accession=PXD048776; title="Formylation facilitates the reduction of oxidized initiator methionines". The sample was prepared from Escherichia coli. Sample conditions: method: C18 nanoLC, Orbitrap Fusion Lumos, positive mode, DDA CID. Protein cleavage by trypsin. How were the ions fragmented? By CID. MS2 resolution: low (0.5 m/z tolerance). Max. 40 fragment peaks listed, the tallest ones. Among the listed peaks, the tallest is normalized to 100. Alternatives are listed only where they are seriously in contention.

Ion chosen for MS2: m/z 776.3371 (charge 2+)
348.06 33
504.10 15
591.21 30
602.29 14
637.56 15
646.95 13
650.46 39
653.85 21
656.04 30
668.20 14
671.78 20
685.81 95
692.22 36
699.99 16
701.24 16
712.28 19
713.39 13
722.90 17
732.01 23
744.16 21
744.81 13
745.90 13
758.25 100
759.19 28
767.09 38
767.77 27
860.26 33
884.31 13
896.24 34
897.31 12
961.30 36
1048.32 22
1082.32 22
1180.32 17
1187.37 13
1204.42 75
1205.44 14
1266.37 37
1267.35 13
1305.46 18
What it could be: {"NGNPSGEGFTSGVTNN": "secure, 99%"}
PTMs: none
Molecular formula: C62H94N20O27
Matched intensity: 47%
Cleavages seen: 8 of 15
Organism: Escherichia coli
Measured neutral mass: 1550.660 Da
Cleavage: one end was not made by the enzyme
What each peak is: 348.06: y3; 504.10: y5; 591.21: y6; 656.04: b7; 692.22: y7; 767.09: p-H2O++; 860.26: b9; 896.24: y9; 897.31: y9 isotope; 961.30: b10; 1048.32: b11; 1082.32: y11; 1187.37: b13-NH3; 1204.42: b13; 1205.44: b13 isotope; 1266.37: y13; 1267.35: y13 isotope; 1305.46: b14